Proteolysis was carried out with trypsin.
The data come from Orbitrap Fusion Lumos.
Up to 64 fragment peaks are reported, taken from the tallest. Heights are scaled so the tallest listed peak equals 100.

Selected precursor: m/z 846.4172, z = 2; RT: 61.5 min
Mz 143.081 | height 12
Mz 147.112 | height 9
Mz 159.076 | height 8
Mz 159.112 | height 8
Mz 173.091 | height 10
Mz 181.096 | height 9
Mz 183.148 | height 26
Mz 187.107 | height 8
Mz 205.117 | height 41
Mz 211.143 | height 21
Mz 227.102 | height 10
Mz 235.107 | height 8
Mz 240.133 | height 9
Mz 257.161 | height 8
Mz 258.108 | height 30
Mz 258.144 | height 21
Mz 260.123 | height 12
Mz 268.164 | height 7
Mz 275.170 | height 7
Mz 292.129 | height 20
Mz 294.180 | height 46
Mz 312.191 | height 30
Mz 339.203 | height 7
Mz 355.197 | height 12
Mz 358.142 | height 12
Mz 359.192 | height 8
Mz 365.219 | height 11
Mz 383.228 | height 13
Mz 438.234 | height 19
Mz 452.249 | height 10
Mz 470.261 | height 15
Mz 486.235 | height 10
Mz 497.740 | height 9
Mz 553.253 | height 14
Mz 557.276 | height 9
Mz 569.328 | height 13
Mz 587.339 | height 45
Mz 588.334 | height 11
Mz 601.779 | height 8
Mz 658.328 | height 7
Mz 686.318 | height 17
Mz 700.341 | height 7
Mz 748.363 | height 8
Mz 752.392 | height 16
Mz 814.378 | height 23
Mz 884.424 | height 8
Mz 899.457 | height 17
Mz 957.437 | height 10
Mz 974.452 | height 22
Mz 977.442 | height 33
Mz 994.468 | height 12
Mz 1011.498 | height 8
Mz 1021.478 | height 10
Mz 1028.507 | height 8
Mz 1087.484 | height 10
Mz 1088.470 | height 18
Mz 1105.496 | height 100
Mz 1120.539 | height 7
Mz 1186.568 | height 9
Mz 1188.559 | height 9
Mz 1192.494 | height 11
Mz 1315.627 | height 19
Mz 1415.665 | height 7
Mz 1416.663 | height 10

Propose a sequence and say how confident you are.
MPEKAEQYQPLTASV
Confidence: 99%
Competing matches: none

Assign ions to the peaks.
ion	m/z
b9	1105.496
int(PLT-H2O)	294.180
y6	587.339
y2	205.117
b8	977.442
int(EQ)	258.108
int(PLT)	312.191
int(PL-CO)	183.148
b7	814.378
int(PL)	211.143
y3-H2O	258.144
int(QY)	292.129
b11	1315.627
b9-NH3	1088.470
b6	686.318
int(PLTAS)	470.261
b9++	553.253
int(PLTA)	383.228
y6-H2O	569.328
b3	358.142
int(PEK)	355.197
int(TAS)	260.123
b12	1416.663
b4	486.235
int(TA)	173.091
b9-H2O	1087.484
int(PE)	227.102
b5	557.276
y2-H2O	187.107
y4-H2O	359.192
b10++	601.779
int(AS)	159.076
b12-NH3++	700.341
int(QPL)	339.203
b11++	658.328